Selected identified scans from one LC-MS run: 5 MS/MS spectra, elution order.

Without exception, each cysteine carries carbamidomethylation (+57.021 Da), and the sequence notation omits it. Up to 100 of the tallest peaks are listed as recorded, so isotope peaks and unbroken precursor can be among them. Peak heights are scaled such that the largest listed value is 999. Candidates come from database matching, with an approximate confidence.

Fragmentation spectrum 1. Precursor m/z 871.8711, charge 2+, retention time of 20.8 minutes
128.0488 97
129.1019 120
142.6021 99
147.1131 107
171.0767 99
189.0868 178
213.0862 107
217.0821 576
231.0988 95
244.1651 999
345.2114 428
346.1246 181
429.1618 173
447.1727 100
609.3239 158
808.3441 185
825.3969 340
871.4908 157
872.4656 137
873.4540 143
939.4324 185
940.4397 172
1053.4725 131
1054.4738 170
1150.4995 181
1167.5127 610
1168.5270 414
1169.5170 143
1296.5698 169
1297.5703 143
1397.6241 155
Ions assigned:
y1-H2O+	129.1019
y1+	147.1131
a2+	189.0868
int. ET-H2O	213.0862
b2+	217.0821
int. ET	231.0988
y2+	244.1651
y3+	345.2114
b3+	346.1246
b4-H2O+	429.1618
b4+	447.1727
y5+	609.3239
y7+	825.3969
y8+	939.4324
y8+ isotope	940.4397
y9+	1053.4725
y9+ isotope	1054.4738
y10-NH3+	1150.4995
y11+	1296.5698
y11+ isotope	1297.5703
y12+	1397.6241
Best candidate: TDETENNNSEYTTPK (prob. 0.99)
Precursor neutral mass: 1741.728 Da

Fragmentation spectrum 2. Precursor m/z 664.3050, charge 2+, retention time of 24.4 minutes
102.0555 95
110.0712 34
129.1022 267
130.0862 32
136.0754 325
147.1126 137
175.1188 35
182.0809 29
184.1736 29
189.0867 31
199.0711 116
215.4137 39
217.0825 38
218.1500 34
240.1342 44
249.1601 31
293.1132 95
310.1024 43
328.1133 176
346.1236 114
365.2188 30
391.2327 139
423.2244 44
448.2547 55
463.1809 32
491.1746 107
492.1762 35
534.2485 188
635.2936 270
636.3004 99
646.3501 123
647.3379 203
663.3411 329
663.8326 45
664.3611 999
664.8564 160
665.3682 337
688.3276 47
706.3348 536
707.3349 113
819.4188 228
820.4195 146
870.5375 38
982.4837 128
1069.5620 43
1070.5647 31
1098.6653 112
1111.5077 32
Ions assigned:
a1+	102.0555
y1-H2O+	129.1022
y1-NH3+	130.0862
imm Y	136.0754
y1+	147.1126
a2+	189.0867
b2-H2O+	199.0711
b2+	217.0825
int. EY	293.1132
b3-H2O+	328.1133
b3+	346.1236
b4-H2O+	491.1746
b4-H2O+ isotope	492.1762
y5+	534.2485
y6+	635.2936
y6+ isotope	636.3004
y7-H2O+	688.3276
y7+	706.3348
y7+ isotope	707.3349
y8+	819.4188
y8+ isotope	820.4195
y9+	982.4837
y10+	1111.5077
Best candidate: ESEYLATGSNEK (prob. 0.99)
Precursor neutral mass: 1326.595 Da

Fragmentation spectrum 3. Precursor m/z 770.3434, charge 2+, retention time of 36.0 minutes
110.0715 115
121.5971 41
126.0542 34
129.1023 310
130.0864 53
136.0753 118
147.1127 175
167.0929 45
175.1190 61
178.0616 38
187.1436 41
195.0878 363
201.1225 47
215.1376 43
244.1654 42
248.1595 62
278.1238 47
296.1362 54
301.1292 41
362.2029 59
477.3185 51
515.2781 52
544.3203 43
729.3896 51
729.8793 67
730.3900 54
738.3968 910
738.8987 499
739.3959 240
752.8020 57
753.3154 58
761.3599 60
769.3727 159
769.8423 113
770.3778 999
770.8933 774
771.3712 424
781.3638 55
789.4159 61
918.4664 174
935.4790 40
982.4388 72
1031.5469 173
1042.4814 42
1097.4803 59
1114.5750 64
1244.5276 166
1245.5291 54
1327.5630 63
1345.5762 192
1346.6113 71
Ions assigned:
imm H	110.0715
a2+	167.0929
y1+	175.1190
b2+	195.0878
b3-H2O+	278.1238
b3+	296.1362
y6+	781.3638
y8+	982.4388
y9+	1097.4803
y10+	1244.5276
y10+ isotope	1245.5291
y11-H2O+	1327.5630
y11+	1345.5762
Best candidate: GHTFDSNCMTLTR (prob. 0.90)
Precursor neutral mass: 1538.672 Da

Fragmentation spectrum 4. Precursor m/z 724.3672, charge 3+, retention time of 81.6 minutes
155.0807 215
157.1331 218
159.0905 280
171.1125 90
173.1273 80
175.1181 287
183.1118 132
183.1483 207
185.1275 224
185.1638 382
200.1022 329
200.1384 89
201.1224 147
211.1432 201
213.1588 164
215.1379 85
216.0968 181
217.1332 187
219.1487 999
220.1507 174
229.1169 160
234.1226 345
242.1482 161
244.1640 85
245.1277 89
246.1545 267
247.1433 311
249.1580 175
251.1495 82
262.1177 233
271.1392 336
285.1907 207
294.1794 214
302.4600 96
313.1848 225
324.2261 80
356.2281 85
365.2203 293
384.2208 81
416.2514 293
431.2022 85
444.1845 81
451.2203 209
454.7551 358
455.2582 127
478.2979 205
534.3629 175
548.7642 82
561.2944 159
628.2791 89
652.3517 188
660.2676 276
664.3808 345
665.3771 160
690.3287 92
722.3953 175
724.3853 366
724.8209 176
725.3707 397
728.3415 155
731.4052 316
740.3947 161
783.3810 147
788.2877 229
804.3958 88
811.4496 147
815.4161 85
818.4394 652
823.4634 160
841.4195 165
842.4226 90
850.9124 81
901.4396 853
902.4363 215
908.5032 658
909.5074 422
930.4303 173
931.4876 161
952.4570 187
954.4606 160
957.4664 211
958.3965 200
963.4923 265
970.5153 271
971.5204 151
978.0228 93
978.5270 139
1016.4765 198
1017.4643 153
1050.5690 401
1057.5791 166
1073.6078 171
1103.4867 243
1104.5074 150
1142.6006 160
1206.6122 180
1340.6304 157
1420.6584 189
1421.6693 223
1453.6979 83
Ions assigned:
imm W	159.0905
y3++	183.1118
a2+	219.1487
a2+ isotope	220.1507
b2+	247.1433
y2+	294.1794
y3+	365.2203
y7++	454.7551
y7++ isotope	455.2582
y4+	478.2979
y5+	664.3808
y6+	811.4496
b7-NH3+	815.4161
y14++	841.4195
y7+	908.5032
y7+ isotope	909.5074
y16-NH3++	954.4606
y10-H2O+	1206.6122
Best candidate: FVENTKLDDSNPFWIAFK (prob. 0.90)
Precursor neutral mass: 2170.080 Da
Probably mixed in: M[Oxidation]SSFGDFVALSDPCDLPTAK, charge 3, m/z 725.33; its peaks: y4+ 416.2514, b7+ 788.2877, y8+ 901.4396, b9+ 958.3965

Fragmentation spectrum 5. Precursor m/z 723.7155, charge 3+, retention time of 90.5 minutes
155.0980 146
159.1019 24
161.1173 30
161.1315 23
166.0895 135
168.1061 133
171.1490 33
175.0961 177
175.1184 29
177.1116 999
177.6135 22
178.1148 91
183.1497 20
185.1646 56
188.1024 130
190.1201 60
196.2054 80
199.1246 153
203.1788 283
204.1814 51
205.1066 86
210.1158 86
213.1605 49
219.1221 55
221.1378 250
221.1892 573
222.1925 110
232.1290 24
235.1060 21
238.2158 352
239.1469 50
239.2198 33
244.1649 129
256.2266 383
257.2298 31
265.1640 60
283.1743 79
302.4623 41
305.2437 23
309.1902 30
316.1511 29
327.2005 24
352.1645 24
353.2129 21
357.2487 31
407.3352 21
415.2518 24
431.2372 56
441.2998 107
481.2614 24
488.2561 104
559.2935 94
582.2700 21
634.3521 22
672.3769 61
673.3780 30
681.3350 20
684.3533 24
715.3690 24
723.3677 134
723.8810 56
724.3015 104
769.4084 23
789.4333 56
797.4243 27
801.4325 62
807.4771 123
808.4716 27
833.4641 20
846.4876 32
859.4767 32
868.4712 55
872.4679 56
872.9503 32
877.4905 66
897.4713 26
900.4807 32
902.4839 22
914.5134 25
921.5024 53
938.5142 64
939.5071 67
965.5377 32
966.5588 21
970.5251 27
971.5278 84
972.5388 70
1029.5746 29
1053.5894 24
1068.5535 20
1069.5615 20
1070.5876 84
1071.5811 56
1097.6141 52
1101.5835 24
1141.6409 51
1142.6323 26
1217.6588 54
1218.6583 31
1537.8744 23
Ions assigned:
a2+	171.1490
y2+	244.1649
y3+	357.2487
b6+	684.3533
y7+	807.4771
b8+	868.4712
b9-H2O+	921.5024
y8+	938.5142
b9+	939.5071
b10+	1068.5535
b10+ isotope	1069.5615
y9+	1101.5835
Best candidate: VVENIELAAEYMGFFVLPK (prob. 0.90)
Precursor neutral mass: 2168.125 Da

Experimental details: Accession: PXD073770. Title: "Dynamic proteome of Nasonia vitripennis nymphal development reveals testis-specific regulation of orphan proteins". Sample: Nasonia vitripennis. enzyme=trypsin. The instrument in this experiment was Q Exactive HF.